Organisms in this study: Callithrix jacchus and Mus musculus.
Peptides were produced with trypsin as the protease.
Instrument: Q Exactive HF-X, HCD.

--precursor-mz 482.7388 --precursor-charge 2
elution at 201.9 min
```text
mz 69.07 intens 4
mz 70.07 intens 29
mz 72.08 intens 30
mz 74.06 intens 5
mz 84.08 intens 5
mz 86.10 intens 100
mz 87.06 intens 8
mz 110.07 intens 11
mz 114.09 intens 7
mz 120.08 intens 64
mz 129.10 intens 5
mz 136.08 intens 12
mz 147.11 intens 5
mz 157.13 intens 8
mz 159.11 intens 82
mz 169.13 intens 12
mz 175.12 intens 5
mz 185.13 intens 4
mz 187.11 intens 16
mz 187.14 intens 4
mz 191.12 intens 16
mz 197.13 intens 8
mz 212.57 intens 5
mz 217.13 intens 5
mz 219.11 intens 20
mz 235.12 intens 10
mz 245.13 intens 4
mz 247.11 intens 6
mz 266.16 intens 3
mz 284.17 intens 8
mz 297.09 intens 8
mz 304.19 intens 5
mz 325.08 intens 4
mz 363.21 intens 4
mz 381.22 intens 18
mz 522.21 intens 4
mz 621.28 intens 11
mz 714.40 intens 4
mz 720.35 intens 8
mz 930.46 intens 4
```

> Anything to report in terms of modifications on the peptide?
Yes, as follows: carboxymethylation on C5.

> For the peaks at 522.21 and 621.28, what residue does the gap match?
Gap 99.07: valine (V), residue mass 99.07.

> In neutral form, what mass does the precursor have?
Result 963.463 Da; calc: (m/z − 1.00728) × 2.

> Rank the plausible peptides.
FPVVC(cm)WR - 0.95

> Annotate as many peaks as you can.
  120.08 immonium F
  72.08 immonium V
  70.07 immonium P
  621.28 y4+
  720.35 y5+
  217.13 a2+
  175.12 y1+
  522.21 y3+
  245.13 b2+

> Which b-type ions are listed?
b2.

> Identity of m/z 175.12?
m/z 175.12 is labelled y1+, which refers to the last residue (R), charge 1+.

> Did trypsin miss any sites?
None present.

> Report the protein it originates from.
Myotubularin-related protein 5 (Sbf1, Q6ZPE2, Mus musculus), residues 1192 to 1198; number of other genes with the same peptide: 1.